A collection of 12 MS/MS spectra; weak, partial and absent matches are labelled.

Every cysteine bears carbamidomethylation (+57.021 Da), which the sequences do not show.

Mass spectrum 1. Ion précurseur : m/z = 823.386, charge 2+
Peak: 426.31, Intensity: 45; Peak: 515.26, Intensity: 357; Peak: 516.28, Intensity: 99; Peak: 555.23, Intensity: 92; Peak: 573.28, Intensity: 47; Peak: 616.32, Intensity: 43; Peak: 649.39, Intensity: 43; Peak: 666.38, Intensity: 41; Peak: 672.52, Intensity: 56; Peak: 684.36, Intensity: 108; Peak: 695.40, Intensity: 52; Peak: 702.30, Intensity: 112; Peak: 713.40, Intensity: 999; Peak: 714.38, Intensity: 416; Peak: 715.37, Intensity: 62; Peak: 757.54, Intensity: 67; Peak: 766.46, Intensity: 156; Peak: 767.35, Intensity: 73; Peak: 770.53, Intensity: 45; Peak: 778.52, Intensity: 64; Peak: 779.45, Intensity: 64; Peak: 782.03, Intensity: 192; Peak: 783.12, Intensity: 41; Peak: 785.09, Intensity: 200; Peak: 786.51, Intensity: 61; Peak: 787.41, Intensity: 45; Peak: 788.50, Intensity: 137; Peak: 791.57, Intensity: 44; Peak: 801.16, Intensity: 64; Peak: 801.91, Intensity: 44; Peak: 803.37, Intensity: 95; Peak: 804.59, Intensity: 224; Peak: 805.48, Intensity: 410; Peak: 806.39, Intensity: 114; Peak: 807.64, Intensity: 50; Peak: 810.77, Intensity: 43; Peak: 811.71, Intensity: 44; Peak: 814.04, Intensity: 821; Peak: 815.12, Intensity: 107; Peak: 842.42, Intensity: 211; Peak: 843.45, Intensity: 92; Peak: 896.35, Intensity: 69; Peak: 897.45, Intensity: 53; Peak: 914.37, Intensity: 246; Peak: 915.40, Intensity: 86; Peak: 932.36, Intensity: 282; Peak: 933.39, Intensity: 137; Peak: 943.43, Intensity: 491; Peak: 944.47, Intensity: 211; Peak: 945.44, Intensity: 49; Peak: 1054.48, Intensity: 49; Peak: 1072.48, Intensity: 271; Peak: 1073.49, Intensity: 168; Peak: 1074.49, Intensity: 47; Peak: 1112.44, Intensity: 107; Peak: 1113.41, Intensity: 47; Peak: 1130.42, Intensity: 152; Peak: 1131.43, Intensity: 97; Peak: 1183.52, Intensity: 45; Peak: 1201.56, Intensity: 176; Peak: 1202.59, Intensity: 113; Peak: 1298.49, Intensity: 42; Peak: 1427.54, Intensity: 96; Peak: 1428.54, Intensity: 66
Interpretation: unassigned

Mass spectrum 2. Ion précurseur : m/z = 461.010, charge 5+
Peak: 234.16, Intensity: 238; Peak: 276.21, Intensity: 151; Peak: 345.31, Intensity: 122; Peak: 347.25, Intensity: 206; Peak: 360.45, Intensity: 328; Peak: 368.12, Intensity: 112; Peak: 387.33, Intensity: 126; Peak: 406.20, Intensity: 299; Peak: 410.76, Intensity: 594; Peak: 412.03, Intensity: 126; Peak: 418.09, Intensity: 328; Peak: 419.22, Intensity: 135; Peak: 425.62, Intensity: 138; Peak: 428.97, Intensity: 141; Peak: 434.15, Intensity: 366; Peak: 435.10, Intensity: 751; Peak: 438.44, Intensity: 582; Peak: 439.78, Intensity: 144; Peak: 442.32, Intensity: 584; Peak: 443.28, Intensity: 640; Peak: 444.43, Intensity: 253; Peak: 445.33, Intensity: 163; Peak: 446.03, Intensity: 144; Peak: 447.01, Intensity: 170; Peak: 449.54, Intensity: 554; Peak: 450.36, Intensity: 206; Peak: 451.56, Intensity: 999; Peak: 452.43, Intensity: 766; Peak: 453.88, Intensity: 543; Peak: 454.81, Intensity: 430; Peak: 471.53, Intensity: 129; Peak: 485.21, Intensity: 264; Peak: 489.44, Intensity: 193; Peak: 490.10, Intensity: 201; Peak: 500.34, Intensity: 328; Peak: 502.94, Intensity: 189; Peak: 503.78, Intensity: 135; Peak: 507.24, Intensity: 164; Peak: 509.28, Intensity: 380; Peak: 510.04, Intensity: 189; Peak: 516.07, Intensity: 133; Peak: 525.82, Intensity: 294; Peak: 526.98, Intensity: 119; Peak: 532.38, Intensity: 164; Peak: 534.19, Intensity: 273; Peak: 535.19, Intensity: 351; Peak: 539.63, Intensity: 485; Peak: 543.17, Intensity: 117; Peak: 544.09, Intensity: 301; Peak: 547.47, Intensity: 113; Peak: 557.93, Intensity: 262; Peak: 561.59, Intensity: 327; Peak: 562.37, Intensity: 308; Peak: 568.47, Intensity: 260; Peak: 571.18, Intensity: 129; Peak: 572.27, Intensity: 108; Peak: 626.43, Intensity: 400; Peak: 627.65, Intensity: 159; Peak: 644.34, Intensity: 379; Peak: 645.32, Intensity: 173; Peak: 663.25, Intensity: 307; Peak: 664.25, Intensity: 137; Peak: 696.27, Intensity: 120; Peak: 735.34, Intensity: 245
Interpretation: FRDDELHHHDTGLEHDAEK - highly likely, 85%
Modified residues: none | Theoretical neutral mass: 2300.0206 Da | Order taken from the database: F1-D4, L6-H8, T11-D16, A17-K19
Assignments:
y2 or a2 276.21
y3 347.25
y11(3+) 418.09
b10(3+) 435.10
y9(2+) 500.34
b4 534.19
y10(2+) 557.93
y11(2+) 626.43
b5 663.25
b5+i 664.25

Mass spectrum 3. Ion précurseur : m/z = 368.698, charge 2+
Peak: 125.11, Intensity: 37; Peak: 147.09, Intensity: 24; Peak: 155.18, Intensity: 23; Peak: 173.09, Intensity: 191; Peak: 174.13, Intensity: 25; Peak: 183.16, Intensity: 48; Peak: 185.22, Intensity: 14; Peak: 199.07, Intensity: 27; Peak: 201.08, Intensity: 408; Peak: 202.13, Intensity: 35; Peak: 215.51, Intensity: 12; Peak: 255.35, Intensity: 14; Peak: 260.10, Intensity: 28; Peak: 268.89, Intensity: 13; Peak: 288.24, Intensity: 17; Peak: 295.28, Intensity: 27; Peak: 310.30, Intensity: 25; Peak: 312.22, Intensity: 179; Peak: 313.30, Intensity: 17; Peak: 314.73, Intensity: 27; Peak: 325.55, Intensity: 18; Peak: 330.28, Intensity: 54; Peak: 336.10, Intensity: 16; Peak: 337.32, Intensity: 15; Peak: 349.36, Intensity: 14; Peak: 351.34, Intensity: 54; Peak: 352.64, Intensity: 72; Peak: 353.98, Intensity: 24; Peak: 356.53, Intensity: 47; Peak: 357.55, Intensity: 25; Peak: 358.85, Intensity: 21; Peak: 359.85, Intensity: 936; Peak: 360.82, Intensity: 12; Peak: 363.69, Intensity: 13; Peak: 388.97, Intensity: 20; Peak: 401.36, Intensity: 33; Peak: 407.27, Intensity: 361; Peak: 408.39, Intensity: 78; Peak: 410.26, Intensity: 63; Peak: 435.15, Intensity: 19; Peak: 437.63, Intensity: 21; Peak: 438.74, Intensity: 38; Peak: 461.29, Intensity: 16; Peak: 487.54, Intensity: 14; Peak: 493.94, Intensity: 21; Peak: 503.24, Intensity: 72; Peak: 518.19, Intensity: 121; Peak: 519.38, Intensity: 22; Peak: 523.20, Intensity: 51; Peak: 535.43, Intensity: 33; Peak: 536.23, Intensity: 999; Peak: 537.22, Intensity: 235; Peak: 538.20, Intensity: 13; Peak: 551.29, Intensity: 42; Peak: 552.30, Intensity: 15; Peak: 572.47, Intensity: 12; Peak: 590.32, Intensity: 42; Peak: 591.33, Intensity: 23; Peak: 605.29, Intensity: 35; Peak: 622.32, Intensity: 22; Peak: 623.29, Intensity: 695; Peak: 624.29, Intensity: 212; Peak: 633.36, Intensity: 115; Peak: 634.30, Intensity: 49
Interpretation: unassigned

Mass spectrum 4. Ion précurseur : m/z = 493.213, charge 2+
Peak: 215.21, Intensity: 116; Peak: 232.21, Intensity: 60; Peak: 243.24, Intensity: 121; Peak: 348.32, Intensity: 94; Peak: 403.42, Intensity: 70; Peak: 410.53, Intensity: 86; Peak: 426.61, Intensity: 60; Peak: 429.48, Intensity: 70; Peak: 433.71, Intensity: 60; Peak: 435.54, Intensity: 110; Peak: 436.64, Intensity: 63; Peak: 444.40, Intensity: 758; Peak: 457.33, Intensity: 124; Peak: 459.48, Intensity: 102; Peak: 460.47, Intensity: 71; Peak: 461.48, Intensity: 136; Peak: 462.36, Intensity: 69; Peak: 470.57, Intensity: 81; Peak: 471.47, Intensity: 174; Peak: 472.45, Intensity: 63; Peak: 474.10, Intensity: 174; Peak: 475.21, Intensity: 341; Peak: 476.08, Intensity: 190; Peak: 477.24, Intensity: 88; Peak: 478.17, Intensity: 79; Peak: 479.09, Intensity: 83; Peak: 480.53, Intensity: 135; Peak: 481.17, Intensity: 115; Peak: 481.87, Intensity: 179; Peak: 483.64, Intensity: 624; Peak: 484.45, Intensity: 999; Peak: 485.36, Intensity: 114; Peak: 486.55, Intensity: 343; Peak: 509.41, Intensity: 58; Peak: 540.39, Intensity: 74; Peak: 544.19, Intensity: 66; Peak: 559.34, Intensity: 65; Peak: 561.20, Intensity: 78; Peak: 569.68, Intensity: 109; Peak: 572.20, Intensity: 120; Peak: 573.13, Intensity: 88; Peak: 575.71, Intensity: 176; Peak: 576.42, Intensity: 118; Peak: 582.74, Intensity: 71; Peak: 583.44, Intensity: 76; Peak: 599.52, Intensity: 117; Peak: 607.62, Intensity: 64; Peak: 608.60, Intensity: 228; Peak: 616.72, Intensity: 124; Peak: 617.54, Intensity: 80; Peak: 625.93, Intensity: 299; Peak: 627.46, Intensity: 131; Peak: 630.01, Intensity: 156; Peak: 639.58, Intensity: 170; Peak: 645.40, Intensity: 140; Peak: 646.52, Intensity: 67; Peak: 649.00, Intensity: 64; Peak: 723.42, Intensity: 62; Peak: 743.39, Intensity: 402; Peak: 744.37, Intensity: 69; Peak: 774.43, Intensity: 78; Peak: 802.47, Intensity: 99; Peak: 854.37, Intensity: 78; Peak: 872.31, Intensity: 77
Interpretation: no peptide assigned

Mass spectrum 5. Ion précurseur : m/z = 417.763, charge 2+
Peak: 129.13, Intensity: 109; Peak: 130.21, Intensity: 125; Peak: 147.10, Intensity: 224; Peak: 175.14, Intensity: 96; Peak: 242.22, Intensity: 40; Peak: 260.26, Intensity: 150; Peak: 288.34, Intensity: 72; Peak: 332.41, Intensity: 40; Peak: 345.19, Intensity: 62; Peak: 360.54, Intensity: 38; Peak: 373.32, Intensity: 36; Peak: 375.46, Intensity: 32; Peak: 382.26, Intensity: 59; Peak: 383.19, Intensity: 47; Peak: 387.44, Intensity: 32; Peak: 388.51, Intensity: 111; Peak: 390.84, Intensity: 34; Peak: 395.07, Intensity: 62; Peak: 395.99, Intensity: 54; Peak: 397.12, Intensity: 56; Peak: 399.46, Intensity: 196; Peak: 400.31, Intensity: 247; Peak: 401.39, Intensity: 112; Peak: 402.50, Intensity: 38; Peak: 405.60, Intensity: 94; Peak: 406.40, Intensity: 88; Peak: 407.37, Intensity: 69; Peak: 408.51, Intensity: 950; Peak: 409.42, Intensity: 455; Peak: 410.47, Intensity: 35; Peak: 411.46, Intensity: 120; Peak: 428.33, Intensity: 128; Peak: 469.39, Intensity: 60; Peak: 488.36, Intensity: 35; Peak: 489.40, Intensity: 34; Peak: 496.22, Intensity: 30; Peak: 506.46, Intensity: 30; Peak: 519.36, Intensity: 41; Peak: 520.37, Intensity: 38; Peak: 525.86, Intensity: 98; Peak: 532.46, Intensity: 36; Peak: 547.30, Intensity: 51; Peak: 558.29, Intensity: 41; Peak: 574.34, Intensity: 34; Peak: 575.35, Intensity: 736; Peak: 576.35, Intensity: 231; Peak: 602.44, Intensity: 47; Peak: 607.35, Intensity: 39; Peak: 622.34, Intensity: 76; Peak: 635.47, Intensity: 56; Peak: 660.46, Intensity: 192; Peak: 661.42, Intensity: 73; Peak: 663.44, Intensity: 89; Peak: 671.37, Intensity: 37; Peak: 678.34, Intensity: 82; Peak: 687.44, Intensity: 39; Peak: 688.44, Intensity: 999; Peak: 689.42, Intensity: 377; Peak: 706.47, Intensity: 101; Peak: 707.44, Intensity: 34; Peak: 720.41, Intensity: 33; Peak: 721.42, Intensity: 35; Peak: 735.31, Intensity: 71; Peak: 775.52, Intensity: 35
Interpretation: RASIFIK - highly likely, 95%
Modified residues: none | Theoretical neutral mass: 833.5123 Da | Order taken from the database: S3-I4
Assignments:
a1 or y1-18 129.13
y1-17 130.21
y1 147.10
y2-18 242.22
y2 260.26
a4 400.31
precursor-18(2+) 408.51
b4 428.33
b5-17 558.29
b5 575.35
b5+i 576.35
y5 607.35
y6-18 or a6 660.46
b6-17 671.37
y6 678.34
b6 688.44
b6+i 689.42

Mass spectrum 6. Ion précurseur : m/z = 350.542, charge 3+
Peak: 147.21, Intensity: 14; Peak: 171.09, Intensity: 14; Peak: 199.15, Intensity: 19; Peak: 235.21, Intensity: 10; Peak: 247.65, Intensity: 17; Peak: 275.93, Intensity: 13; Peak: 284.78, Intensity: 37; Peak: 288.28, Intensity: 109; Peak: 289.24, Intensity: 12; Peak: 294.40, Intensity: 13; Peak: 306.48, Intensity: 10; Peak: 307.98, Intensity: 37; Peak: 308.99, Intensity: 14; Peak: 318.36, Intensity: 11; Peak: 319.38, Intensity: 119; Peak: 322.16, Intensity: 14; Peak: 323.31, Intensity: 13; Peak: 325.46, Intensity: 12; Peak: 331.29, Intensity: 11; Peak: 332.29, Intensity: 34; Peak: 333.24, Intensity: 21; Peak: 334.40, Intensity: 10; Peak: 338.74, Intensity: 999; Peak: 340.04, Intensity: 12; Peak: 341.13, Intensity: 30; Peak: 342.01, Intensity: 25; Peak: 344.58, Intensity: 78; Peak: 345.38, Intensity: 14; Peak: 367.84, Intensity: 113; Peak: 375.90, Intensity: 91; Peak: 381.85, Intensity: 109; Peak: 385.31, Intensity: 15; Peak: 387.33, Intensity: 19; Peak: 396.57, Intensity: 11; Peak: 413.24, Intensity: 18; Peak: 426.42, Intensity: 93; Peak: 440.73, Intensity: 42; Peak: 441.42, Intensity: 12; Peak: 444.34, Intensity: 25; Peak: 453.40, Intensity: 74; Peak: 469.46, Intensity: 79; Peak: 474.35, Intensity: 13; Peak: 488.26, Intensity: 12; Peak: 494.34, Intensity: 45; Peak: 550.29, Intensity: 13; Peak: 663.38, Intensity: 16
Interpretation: KSAVNQKFK - about even, 45%
Assignments:
y8(3+) 307.98
precursor-18(3+) 344.58

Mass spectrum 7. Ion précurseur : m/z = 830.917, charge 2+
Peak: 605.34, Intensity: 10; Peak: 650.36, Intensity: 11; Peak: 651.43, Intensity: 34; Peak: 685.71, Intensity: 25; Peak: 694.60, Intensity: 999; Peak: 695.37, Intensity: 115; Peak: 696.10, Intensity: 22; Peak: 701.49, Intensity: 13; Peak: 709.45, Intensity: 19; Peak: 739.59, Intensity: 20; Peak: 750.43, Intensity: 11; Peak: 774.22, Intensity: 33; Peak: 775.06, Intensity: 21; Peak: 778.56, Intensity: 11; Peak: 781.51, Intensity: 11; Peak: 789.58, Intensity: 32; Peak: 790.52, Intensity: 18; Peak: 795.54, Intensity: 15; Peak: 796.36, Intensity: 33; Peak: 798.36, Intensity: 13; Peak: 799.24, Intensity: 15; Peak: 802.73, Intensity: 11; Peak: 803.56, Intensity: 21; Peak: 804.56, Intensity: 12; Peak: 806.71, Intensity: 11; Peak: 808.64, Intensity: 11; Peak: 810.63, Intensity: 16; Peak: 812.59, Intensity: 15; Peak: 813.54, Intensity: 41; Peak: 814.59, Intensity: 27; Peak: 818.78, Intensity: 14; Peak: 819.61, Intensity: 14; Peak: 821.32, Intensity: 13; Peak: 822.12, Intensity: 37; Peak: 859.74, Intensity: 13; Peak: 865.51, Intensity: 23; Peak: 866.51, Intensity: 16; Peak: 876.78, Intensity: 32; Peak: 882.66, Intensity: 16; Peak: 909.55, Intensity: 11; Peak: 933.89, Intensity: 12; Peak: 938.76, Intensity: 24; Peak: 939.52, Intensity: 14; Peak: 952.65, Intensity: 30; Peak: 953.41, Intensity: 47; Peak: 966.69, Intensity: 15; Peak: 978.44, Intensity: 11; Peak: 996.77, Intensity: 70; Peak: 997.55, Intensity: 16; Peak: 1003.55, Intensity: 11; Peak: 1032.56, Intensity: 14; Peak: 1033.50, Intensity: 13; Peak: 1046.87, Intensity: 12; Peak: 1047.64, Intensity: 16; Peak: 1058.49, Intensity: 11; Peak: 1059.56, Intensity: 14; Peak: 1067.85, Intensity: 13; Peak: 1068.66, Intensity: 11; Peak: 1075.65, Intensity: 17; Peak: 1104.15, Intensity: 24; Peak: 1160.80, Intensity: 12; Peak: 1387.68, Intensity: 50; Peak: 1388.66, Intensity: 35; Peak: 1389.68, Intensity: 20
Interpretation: ICPPNTLGVCNLFR - more likely than not, 80%
Assignments:
y12(2+) 694.60
b7 796.36
precursor-18(2+) 822.12
y7 865.51
y7+i 866.51
b9 952.65
y12 1387.68
y12+i 1388.66

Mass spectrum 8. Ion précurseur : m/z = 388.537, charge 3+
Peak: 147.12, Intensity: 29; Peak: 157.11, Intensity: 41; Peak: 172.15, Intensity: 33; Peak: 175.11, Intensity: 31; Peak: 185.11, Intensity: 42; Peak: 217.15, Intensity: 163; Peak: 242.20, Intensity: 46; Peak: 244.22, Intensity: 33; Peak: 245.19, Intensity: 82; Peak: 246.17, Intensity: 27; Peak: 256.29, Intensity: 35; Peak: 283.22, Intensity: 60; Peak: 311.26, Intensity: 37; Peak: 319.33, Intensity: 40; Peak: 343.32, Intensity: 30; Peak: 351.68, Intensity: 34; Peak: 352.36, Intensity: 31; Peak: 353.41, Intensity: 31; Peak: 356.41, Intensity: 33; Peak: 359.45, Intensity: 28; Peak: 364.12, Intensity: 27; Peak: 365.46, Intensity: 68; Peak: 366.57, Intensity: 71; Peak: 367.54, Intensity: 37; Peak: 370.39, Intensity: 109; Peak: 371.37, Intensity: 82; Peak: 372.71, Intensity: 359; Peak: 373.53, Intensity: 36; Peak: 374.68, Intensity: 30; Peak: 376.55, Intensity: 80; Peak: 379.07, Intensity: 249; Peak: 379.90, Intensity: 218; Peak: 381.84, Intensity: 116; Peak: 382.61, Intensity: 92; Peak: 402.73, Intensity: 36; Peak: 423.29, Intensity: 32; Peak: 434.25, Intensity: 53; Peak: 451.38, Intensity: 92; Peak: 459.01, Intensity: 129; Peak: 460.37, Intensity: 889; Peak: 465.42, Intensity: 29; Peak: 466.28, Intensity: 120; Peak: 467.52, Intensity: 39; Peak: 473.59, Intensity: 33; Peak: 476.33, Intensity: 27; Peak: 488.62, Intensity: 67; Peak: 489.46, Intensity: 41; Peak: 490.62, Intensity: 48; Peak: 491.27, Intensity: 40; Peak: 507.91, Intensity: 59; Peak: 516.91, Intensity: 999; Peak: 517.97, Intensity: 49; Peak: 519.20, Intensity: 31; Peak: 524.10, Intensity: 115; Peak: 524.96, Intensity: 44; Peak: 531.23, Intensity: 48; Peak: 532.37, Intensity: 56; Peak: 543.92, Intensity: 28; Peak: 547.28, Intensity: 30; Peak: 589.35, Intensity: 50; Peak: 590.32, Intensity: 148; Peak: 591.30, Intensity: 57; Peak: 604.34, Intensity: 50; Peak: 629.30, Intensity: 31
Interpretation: MIDKELDTAK - highly likely, 95%
Modified residues: none | Theoretical neutral mass: 1162.5904 Da | Order taken from the database: D3-E5, T8-A9
Assignments:
y1 147.12
a2 217.15
b2 245.19
y3 319.33
y4 434.25
y8-18(2+) 451.38
y8(2+) 460.37
y9(2+) 516.91
y5 547.28

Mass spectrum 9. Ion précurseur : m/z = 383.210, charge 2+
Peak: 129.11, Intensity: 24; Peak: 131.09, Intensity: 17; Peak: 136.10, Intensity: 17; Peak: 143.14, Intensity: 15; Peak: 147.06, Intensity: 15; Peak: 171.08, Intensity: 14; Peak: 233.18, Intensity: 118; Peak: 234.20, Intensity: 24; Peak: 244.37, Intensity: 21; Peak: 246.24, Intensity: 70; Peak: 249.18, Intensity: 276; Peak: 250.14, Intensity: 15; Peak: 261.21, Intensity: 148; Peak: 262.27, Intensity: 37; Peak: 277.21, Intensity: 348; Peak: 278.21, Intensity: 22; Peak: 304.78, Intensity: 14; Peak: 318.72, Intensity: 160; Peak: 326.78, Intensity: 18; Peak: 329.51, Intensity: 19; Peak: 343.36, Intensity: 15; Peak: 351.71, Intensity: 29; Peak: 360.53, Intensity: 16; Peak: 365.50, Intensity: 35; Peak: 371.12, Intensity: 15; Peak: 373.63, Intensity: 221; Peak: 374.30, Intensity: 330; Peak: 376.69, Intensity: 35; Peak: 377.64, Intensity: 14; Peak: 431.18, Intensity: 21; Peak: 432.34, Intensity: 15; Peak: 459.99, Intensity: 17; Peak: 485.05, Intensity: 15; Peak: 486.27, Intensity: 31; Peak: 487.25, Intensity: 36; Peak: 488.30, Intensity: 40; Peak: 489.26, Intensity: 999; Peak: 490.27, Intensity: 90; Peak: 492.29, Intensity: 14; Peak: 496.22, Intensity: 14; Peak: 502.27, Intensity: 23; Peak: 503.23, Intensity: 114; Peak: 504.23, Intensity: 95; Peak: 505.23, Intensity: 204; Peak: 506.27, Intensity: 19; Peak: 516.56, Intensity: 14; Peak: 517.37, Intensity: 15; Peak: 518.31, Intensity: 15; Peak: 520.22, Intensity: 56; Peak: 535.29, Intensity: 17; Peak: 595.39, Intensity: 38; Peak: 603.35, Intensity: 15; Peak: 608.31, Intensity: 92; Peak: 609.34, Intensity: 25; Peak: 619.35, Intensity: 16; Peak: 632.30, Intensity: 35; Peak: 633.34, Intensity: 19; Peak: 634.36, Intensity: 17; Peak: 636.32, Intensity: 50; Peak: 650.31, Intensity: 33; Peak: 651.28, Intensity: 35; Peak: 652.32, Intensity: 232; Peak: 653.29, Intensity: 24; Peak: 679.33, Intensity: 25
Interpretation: LYGDGIK - more likely than not, 75%
Assignments:
y1-18 129.11
a2 249.18
b2 277.21
precursor-18(2+) 374.30
b4-18 431.18
b5-18 488.30
y5 489.26
y5+i 490.27
y6 652.32
y6+i 653.29

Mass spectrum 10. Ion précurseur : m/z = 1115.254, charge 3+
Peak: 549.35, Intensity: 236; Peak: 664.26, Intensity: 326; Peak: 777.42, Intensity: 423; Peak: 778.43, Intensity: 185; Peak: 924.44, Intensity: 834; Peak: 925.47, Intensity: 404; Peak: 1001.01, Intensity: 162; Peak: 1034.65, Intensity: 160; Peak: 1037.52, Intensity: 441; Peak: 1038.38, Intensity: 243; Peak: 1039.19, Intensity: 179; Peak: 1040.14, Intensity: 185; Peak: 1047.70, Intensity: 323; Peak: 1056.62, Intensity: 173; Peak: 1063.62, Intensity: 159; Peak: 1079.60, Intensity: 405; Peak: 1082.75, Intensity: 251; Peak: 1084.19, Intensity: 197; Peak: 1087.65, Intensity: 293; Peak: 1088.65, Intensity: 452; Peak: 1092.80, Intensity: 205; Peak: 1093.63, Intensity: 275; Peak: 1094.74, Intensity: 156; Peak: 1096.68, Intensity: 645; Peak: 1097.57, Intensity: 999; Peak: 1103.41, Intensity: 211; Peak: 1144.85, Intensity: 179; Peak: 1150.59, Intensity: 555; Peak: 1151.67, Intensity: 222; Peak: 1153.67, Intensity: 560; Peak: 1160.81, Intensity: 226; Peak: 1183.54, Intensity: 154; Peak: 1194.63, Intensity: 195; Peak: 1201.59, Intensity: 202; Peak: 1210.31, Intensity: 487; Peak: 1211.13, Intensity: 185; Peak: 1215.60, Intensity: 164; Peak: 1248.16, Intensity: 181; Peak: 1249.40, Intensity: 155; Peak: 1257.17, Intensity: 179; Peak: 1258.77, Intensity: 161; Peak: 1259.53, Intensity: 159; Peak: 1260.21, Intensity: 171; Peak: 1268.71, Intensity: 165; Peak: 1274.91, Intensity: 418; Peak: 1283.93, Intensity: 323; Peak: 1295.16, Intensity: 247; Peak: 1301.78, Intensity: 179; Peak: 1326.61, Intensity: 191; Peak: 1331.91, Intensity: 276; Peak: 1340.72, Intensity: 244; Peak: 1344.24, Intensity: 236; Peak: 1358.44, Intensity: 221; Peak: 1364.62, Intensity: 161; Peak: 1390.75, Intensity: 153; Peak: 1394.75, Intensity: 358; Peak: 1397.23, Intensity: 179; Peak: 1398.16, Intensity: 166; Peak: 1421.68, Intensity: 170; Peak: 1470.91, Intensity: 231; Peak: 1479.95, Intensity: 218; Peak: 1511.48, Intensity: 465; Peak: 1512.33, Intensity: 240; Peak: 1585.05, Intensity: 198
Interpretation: unassigned

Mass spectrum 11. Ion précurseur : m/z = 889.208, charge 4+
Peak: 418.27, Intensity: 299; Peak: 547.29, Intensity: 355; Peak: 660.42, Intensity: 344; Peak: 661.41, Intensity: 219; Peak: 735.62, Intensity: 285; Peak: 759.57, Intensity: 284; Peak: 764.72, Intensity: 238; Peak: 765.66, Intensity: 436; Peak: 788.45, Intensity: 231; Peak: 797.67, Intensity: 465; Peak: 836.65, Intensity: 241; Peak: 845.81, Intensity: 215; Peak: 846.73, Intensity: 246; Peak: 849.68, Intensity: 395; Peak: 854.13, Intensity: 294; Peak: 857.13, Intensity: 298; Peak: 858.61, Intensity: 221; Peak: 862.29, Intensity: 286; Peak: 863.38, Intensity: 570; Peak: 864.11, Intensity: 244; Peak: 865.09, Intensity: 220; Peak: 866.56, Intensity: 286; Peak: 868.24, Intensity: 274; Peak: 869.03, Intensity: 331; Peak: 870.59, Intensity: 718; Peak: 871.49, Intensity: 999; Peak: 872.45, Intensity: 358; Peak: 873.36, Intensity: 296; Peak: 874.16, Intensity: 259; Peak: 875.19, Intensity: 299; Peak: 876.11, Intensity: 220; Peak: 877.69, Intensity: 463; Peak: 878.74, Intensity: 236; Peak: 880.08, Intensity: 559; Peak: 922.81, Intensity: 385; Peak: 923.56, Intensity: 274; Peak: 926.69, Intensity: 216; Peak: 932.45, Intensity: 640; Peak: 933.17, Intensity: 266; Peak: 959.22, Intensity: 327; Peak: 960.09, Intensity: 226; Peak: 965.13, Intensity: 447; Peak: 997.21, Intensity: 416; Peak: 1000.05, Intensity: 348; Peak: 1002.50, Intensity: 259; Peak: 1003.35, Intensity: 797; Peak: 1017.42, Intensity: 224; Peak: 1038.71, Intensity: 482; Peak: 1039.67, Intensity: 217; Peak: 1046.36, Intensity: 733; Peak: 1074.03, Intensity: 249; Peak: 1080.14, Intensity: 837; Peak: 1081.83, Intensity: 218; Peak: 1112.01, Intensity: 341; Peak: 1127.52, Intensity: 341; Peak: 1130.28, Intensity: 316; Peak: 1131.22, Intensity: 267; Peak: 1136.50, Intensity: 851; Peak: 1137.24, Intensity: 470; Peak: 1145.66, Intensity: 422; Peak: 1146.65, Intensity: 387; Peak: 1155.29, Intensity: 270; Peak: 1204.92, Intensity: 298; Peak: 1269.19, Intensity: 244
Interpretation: unknown

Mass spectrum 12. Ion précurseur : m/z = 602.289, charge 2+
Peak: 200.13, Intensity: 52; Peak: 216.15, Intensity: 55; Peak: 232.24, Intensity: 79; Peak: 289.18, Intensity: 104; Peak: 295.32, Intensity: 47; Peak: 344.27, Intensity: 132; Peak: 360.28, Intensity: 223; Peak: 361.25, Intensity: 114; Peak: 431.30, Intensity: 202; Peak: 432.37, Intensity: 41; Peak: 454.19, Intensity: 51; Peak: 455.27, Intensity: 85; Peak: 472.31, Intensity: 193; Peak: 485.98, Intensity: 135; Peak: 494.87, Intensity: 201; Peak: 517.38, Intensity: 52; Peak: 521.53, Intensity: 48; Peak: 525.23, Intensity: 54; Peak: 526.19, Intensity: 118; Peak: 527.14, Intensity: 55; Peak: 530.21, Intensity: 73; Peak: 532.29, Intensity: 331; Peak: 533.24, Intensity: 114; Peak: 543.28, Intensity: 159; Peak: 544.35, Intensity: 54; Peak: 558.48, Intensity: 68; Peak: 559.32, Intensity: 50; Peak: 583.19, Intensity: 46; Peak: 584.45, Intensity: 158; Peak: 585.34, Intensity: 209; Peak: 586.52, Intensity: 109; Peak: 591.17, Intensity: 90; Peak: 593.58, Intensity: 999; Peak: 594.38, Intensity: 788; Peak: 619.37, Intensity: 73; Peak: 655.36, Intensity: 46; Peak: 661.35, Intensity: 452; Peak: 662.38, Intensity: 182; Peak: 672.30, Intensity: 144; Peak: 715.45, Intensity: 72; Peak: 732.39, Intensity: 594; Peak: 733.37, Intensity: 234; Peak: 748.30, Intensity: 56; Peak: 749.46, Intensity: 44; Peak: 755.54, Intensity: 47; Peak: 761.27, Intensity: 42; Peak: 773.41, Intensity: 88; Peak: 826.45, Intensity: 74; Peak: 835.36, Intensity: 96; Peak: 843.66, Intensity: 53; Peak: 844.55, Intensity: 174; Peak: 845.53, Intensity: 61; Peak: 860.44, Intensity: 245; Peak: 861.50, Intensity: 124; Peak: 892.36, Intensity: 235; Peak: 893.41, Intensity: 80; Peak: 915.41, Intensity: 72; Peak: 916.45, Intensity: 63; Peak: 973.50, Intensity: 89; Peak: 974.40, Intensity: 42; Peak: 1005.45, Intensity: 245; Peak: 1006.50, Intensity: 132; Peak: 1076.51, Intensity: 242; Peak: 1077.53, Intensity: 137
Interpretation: SQAGSPTGSQGAR - less likely, 35%; SQAGSTPGSQGAR - less likely, 5%
Two adjacent residues could be the other way round.
Assignments for the leading candidate:
b2 216.15
b4 344.27
b5 or y4 431.30
y11(2+) 494.87
precursor-18(2+) 593.58
y8 or b9 773.41
y9 860.44
y9+i 861.50

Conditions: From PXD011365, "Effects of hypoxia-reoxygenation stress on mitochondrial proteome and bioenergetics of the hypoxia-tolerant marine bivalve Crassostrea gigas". The sample was obtained from Magallana gigas. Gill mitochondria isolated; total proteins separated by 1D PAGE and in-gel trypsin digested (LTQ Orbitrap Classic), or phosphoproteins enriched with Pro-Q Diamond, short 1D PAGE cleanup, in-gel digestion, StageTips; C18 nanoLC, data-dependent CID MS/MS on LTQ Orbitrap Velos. Protease: trypsin. Low-resolution MS/MS; allow 0.5 m/z on fragment masses.